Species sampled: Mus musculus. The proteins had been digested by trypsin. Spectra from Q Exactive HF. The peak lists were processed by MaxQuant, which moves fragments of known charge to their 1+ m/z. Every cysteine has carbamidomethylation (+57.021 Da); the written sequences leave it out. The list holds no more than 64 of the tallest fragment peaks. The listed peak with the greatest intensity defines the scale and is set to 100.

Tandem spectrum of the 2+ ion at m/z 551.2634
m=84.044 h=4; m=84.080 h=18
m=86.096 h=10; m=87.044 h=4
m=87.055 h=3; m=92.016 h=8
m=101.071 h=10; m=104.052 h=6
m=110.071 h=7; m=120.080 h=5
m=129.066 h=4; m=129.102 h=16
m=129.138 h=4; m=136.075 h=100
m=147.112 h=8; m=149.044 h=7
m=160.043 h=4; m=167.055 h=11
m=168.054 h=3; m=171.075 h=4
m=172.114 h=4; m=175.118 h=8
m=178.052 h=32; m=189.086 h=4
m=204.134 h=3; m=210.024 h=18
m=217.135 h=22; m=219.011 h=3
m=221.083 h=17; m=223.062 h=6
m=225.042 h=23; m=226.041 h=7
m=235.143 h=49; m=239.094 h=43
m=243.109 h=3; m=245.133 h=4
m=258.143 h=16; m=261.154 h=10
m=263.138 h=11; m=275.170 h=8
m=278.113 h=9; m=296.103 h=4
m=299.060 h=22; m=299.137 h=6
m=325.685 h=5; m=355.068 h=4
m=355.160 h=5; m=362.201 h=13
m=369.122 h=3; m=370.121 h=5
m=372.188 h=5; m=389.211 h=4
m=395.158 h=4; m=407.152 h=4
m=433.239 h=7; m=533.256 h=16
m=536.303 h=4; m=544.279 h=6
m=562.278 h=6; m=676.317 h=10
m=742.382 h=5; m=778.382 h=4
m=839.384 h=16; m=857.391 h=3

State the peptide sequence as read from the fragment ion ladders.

The neutral mass is 1100.512 Da for the 2+ precursor at m/z 551.2634.

y ladder, read from the C-terminal end, beginning with water plus a proton (19.018):
y1 147.112: +128.094 = K
y2 204.134: +57.022 = G
y3 261.154: +57.020 = G
y4 362.201: +101.047 = T
y5 433.239: +71.038 = A
y6 562.278: +129.039 = E
y7 676.317: +114.039 = N
y8 839.384: +163.067 = Y
MH+ minus the last y ion: 262.14 = a gap that fits V + Y (order open)

So far the sequence reads [262.14]YNEATGGK, with masses in place of the unread parts.

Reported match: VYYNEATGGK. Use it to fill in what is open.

262.14 = VY (calculated 262.132)
Calculated mass 1100.514 Da; observed 1100.512 Da.

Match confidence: confident
Peak annotations: E-H2O immonium (84.044), K-NH3 immonium (84.080), N immonium (87.055), y1-H2O (129.102), Y immonium (136.075), y1 (147.112), y2 (204.134), a2 (235.143), y3 (261.154), b2 (263.138), y4 (362.201), int(YNE) (407.152), y5 (433.239), y6 (562.278), y7 (676.317), y8 (839.384)